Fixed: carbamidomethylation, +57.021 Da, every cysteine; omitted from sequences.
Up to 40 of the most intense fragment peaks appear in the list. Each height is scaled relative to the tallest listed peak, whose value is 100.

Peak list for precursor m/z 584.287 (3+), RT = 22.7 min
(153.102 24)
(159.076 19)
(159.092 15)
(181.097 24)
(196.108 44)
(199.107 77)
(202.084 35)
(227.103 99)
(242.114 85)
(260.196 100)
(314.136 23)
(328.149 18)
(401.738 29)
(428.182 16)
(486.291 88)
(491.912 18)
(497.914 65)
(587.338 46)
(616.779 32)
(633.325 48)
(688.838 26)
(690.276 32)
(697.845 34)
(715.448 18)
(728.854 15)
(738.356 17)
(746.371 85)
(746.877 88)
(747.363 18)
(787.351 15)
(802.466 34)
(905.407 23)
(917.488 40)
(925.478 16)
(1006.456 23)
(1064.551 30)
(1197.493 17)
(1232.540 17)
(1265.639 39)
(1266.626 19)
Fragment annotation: {"260.196": "y2", "227.103": "int. PE", "746.877": "y13++ M+1", "486.291": "y4", "746.371": "y13++", "242.114": "b3-H2O", "199.107": "int. TP", "497.914": "y13+++", "633.325": "y11++", "587.338": "y5", "917.488": "y8", "1265.639": "y11", "202.084": "int. SN", "802.466": "y7", "697.845": "y12++", "690.276": "int. PESNFD", "1064.551": "y9", "401.738": "y7++", "688.838": "y12-H2O++", "181.097": "int. TP-H2O", "314.136": "int. PES", "159.076": "b2", "328.149": "int. TPE"}
Top candidate: GTTPESNFDSKTPEIK
Conf.: 99%
Not ruled out: none close
Elemental formula: C75H119N19O29 | Monoisotopic mass: 1749.8421 Da | Matched intensity: 77% | Backbone bonds with an ion: 10 of 15 | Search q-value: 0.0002 | Residues the ladder does not order: G1-T2, S6-N7, S10-K11, P13-E14, I15-K16

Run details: Sample details: organism: Plasmodium falciparum. For digestion, trypsin was used. Fragmented using HCD.